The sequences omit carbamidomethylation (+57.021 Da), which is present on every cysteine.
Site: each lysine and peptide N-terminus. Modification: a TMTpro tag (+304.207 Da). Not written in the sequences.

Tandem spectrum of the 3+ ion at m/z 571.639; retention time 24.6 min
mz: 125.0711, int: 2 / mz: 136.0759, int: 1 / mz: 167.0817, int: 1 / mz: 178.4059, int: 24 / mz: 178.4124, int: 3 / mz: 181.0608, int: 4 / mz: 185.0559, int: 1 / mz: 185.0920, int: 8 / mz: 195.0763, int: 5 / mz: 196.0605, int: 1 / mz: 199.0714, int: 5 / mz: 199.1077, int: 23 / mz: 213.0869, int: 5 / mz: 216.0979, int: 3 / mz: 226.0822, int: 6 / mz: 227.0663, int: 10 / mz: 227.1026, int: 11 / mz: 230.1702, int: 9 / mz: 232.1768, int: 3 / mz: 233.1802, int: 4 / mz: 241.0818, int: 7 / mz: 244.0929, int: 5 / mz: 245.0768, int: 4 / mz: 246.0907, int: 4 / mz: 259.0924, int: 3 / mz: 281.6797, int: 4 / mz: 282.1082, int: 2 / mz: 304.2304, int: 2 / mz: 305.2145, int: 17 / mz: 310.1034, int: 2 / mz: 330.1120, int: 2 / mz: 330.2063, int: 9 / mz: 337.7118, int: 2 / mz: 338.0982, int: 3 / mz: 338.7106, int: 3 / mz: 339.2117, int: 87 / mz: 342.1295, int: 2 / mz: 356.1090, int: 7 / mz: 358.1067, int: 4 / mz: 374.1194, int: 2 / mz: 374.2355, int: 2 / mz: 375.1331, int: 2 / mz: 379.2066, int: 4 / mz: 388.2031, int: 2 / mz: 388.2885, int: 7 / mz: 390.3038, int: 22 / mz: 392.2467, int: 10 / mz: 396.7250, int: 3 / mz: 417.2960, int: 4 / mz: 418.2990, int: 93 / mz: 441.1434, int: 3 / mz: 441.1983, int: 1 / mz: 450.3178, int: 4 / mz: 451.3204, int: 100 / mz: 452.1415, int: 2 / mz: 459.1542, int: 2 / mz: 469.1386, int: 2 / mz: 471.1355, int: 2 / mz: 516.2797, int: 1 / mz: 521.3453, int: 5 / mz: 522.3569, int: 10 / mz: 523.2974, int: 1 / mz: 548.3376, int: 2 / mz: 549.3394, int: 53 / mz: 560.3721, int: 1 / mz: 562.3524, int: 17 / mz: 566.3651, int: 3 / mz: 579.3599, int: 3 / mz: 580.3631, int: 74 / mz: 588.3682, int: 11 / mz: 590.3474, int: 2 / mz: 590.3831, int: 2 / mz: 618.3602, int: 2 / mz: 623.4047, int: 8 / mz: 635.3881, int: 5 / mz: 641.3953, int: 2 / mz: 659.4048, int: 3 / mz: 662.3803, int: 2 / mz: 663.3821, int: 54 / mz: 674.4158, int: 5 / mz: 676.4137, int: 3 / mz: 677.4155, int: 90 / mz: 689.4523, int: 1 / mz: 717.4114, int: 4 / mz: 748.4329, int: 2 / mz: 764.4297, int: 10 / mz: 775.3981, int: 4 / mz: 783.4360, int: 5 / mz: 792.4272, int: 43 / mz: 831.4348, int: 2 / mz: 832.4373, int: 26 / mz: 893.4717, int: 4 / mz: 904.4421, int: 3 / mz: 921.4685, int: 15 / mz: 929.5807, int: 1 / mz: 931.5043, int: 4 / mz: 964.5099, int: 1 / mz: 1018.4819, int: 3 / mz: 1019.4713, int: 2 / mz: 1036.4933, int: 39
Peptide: IMNEEDPEK (very strong)
Molecular formula: C61[13C]14H123N13[15N]4O25S
Monoisotopic mass: 1711.8948 Da
Backbone bonds with an ion: 8 of 8
Protein match: PAT complex subunit CCDC47 (CCDC47, Q96A33)
Position in protein: 444-452
Protein's organism: Homo sapiens
Precursor neutral mass: 1711.895 Da
Peak labels:
185.0920,internal DP-CO
199.1077,internal PE-CO
213.0869,internal DP
216.0979,internal NE-CO
226.0822,internal NE-H2O
227.0663,internal ED-H2O
227.1026,internal PE
241.0818,internal EE-H2O
244.0929,internal NE
245.0768,internal ED
246.0907,internal MN
259.0924,internal EE
281.6797,y2-H2O^2
305.2145,cleaved tag
330.2063,y3-H2O^2
339.2117,y3^2
342.1295,internal EDP
356.1090,internal EED-H2O
374.1194,internal EED
375.1331,internal MNE
390.3038,a1
396.7250,y4^2
418.2990,b1
451.3204,y1
521.3453,a2
549.3394,b2
562.3524,y2-H2O
580.3631,y2
635.3881,a3
659.4048,y3-H2O
663.3821,b3
677.4155,y3
764.4297,a4
775.3981,b4-NH3
792.4272,b4
893.4717,a5
904.4421,b5-NH3
921.4685,b5
1018.4819,b6-H2O
1019.4713,b6-NH3
1036.4933,b6

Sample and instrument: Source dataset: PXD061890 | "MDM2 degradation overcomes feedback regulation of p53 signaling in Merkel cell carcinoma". Sample source (organism): Homo sapiens. The enzyme used for digestion was trypsin. Acquired on Orbitrap Fusion Lumos with HCD.